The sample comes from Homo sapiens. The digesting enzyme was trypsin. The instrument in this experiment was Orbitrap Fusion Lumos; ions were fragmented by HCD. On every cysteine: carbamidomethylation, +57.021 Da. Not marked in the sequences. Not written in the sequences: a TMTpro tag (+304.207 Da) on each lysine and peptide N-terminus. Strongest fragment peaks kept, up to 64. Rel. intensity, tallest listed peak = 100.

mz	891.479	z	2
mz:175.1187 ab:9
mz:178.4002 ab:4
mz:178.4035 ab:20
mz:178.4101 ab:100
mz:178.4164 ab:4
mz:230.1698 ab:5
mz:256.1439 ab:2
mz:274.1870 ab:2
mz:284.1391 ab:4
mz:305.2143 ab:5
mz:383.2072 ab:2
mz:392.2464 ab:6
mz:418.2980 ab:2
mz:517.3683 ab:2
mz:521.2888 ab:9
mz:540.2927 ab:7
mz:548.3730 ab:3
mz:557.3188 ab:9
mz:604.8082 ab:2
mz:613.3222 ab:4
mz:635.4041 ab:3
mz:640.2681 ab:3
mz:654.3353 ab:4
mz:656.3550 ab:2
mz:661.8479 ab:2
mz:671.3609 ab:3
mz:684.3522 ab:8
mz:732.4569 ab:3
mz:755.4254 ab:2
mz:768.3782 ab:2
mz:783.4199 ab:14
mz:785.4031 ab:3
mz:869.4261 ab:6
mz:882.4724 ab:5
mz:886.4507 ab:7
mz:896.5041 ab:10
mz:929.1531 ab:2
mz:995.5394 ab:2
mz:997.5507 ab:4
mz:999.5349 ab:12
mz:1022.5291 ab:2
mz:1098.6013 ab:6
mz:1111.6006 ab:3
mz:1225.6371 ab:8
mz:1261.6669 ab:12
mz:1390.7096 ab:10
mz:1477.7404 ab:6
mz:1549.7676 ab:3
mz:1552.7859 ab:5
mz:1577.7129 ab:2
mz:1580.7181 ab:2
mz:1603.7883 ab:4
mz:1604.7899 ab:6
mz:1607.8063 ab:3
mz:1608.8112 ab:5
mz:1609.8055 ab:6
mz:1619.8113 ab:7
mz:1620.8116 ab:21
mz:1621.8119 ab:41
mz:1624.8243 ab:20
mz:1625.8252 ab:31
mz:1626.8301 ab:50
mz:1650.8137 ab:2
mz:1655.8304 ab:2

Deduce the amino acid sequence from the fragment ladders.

The neutral mass is 1780.943 Da for the 2+ precursor at m/z 891.479.

The y ions, taken from the C-terminus, build up from water plus a proton (19.018):
y1 175.1187: +156.1009 = R
y2 274.1870: +99.0683 = V
y4 557.3188: +283.1318 = a gap that could be P + W
y5 671.3609: +114.0421 = N
y6 785.4031: +114.0422 = N
y7 886.4507: +101.0476 = T
y8 999.5349: +113.0842 = L/I
y9 1098.6013: +99.0664 = V
y10 1261.6669: +163.0656 = Y
y11 1390.7096: +129.0427 = E
Step from the final y ion to the whole peptide (MH+): 391.24 = S with the terminal +304.21

b ions, from the N-terminus, starting at a proton (1.007):
b1 392.2464: +391.2391 = S with the terminal +304.21
b2 521.2888: +129.0424 = E
b3 684.3522: +163.0634 = Y
b4 783.4199: +99.0677 = V
b5 896.5041: +113.0842 = L/I
b6 997.5507: +101.0466 = T
b7 1111.6006: +114.0499 = N
b8 1225.6371: +114.0365 = N

Result: SEYVLTNN[283.1318]VR, incomplete where a mass is shown. Mass does not tell L from I, so L stands for either.

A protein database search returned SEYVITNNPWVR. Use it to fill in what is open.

283.1318 Da is PW, whose residues add up to 283.132.
Peptide mass: 1780.943 Da (calculated).

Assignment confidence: very strong, 99%
Ion assignments: 175.1187: y1, 274.1870: y2, 305.2143: tag ion, 383.2072: internal PWV, 392.2464: b1, 521.2888: b2, 540.2927: y4-NH3, 557.3188: y4, 654.3353: y5-NH3, 656.3550: a3, 671.3609: y5, 684.3522: b3, 755.4254: a4, 768.3782: y6-NH3, 783.4199: b4, 785.4031: y6, 869.4261: y7-NH3, 882.4724: prec-H2O^2, 886.4507: y7, 896.5041: b5, 997.5507: b6, 999.5349: y8, 1098.6013: y9, 1111.6006: b7, 1225.6371: b8, 1261.6669: y10, 1390.7096: y11